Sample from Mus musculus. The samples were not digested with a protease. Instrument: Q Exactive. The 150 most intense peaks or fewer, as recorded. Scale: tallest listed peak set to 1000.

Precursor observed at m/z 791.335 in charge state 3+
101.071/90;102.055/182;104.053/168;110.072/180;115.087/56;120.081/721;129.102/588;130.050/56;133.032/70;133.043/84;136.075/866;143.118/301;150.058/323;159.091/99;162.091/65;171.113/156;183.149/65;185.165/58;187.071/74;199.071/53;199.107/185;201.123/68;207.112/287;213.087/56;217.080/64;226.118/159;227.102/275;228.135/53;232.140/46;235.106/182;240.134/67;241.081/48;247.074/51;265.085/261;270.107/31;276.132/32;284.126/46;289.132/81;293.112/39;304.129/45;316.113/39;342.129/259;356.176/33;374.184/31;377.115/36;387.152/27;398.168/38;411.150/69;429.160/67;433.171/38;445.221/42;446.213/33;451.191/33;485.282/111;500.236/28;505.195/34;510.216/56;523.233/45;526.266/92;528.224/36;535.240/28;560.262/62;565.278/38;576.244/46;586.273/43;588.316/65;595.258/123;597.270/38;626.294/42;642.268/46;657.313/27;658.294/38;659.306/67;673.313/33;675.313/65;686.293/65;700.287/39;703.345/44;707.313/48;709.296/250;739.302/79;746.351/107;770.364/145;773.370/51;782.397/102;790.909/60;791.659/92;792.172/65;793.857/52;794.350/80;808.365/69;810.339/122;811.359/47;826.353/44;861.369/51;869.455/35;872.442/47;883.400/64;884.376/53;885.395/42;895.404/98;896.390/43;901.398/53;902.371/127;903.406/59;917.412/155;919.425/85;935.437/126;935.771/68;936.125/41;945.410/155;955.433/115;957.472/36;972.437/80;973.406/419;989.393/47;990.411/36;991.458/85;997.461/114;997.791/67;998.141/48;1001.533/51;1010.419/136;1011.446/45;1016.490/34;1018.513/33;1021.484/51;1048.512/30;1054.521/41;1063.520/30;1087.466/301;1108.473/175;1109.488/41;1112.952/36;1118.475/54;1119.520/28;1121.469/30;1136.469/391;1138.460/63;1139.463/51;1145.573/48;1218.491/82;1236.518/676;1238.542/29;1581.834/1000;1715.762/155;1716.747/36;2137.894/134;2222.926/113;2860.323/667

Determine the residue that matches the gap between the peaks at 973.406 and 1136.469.
The difference is 163.063, which corresponds to tyrosine (Y), residue mass 163.063.

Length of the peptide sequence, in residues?
A total of 20 residues.

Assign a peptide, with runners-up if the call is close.
1) FSSEC[Carbamidomethyl]KAYYPEDSVNKMADM - firm

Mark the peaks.
150.06 y1, 265.09 y2, 595.26 y5, 709.30 y6, 808.37 y7, 895.40 y8, 1010.42 y9, 1236.52 y11, 700.29 y12^2, 2137.89 y18, 1112.95 y19^2, 235.11 b2, 739.30 b6, 810.34 b7, 973.41 b8, 1136.47 b9, 2222.93 b19, 247.07 y2-H2O, 1121.47 y10-H2O, 1218.49 y11-H2O, 304.13 b3-H2O, 433.17 b4-H2O, 207.11 a2, 945.41 a8, 1108.47 a9, 342.13 int PED, 374.18 int NKM, 398.17 int AYY, 429.16 int PEDS, 445.22 int NKMA, 523.23 int C[Carbamidomethyl]KAY, 526.27 int KAYY, 528.22 int PEDSV, 642.27 int PEDSVN, 102.06 immonium E, 104.05 immonium M, 120.08 immonium F, 133.04 immonium C(cam), 136.08 immonium Y

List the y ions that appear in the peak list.
y1, y2, y5, y6, y7, y8, y9, y11, y12, y18 and y19.

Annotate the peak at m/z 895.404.
Ion: y8. m/z: 895.404. Corresponds to the last 8 residues (SVNKMADM), charge 1+.